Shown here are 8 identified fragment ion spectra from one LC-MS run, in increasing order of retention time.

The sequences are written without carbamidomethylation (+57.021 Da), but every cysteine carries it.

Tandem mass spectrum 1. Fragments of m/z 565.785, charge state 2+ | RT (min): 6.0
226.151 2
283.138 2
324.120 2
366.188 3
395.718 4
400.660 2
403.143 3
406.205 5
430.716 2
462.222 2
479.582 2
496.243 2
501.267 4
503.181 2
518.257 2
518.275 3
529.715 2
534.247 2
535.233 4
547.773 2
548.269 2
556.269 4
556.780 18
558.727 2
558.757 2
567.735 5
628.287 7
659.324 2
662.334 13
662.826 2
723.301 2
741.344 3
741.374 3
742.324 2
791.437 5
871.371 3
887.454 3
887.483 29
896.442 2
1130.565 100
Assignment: ENPKGSEELK (99%)
Share of listed intensity explained: 69%
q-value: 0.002
What each peak is:
mz,ion
518.275,y4
662.334,y6
395.718,y7^2
887.483,y8
501.267,y9^2
742.324,b7
871.371,b8
324.120,b3-NH3
556.780,parent-H2O^2
1130.565,parent
403.143,internal GSEE

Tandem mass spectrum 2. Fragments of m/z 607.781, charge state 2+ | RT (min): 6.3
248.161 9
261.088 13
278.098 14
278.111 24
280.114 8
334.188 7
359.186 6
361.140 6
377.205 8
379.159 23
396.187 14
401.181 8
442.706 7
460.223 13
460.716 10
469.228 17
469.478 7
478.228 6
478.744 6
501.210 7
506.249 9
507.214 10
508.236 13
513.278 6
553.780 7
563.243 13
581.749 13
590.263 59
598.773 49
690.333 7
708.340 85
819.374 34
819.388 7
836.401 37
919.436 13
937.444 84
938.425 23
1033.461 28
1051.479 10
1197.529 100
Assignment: YNTQTTEETK (99%)
Share of listed intensity explained: 67%
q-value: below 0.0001
What each peak is:
mz,ion
248.161,y2
377.205,y3
506.249,y4
708.340,y6
836.401,y7
937.444,y8
469.228,y8^2
1051.479,y9
278.111,b2
379.159,b3
507.214,b4
359.186,y3-H2O
690.333,y6-H2O
819.374,y7-NH3
919.436,y8-H2O
460.223,y8-H2O^2
460.716,y8-NH3^2
1033.461,y9-H2O
261.088,b2-NH3
590.263,b5-H2O
598.773,parent-H2O^2

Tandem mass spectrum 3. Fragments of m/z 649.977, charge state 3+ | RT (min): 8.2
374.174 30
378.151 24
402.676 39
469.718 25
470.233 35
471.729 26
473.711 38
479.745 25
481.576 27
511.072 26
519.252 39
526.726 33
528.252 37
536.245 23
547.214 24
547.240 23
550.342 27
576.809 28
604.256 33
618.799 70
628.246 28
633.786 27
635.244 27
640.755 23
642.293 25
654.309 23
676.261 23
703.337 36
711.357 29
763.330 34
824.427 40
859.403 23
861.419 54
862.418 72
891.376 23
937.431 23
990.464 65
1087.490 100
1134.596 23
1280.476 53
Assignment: EPQHQAAVPVSQEENER (90%)
Share of listed intensity explained: 24%
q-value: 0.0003
What each peak is:
mz,ion
547.240,y4
402.676,y6^2
891.376,y7
990.464,y8
1087.490,y9
861.419,b8
479.745,b9^2

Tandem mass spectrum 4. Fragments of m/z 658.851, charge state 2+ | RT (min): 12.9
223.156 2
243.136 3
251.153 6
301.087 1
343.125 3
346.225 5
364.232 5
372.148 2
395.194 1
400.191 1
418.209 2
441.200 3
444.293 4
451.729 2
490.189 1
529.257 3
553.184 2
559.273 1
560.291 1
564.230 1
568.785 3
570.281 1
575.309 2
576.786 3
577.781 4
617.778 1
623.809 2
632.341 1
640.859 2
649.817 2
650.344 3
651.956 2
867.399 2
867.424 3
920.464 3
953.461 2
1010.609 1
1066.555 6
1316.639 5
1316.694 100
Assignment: HIISGSYDGIVR (90%)
Share of listed intensity explained: 66%
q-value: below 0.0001
What each peak is:
mz,ion
444.293,y4
953.461,y9
1066.555,y10
251.153,b2
364.232,b3
346.225,b3-H2O
223.156,a2
650.344,parent-NH3^2
1316.694,parent

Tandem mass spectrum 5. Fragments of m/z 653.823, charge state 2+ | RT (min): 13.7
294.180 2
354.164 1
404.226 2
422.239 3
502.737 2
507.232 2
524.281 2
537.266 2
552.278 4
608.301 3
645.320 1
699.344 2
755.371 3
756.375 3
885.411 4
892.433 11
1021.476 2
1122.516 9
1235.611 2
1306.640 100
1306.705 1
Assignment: AITEHFADQFK (99%)
Share of listed intensity explained: 95%
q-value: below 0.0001
What each peak is:
mz,ion
294.180,y2
422.239,y3
537.266,y4
608.301,y5
755.371,y6
892.433,y7
1021.476,y8
1122.516,y9
1235.611,y10
552.278,b5
699.344,b6
885.411,b8
507.232,b9^2
404.226,y3-H2O
524.281,a5
645.320,parent-NH3^2
1306.640,parent

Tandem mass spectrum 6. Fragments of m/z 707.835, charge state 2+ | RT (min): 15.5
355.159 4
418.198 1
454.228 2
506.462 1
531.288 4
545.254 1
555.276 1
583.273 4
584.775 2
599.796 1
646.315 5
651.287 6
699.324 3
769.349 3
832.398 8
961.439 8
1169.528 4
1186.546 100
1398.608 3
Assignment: LDPQEWDINER (99%)
Share of listed intensity explained: 97%
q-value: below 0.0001
What each peak is:
mz,ion
418.198,y3
531.288,y4
646.315,y5
832.398,y6
961.439,y7
545.254,y8^2
1186.546,y9
651.287,y10^2
454.228,b4
583.273,b5
769.349,b6
1169.528,y9-NH3
584.775,y9-H2O^2
555.276,a5
699.324,parent-NH3^2
355.159,internal PQE

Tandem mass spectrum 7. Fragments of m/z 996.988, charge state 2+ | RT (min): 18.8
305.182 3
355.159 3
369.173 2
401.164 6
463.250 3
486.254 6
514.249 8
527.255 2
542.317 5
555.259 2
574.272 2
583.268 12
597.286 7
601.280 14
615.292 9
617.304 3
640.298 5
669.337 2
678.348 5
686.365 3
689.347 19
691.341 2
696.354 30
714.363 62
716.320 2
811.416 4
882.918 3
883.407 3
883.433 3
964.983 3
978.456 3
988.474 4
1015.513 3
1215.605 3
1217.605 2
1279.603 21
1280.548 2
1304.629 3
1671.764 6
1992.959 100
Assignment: IDLGDTVPGFAAM(+15.99)PESAASK (90%)
Share of listed intensity explained: 84%
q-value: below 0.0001
What each peak is:
mz,ion
305.182,y3
463.250,y5
689.347,y7
978.456,y10
1279.603,y13
640.298,y13^2
882.918,y18^2
514.249,b5
615.292,b6
714.363,b7
811.416,b8
1015.513,b10
1304.629,b13
574.272,y6-H2O
583.268,y12-NH3^2
1215.605,y13-CH4SO
597.286,b6-H2O
696.354,b7-H2O
486.254,a5
964.983,parent-CH4SO^2
988.474,parent-NH3^2
1992.959,parent
401.164,internal DLGD

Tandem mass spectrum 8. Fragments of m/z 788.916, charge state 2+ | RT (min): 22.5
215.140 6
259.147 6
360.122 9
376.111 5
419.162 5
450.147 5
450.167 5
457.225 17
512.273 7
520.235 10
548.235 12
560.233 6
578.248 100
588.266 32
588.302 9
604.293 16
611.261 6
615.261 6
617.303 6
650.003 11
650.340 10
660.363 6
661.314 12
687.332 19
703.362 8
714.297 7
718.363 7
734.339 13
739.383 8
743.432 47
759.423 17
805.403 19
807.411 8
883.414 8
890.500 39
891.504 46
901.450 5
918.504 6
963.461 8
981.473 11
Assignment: VLEDMVFPTEIVGK (90%)
Share of listed intensity explained: 28%
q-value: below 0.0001
What each peak is:
mz,ion
743.432,y7
890.500,y8
739.383,y13^2
457.225,b4
588.266,b5
687.332,b6

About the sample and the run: The analysed material came from Saccharomyces cerevisiae. Recorded for this sample: strain: BY4741; material: isolated vacuoles; genotype: wild type; time: stationary phase. The enzyme used for digestion was trypsin. Run on timsTOF Pro.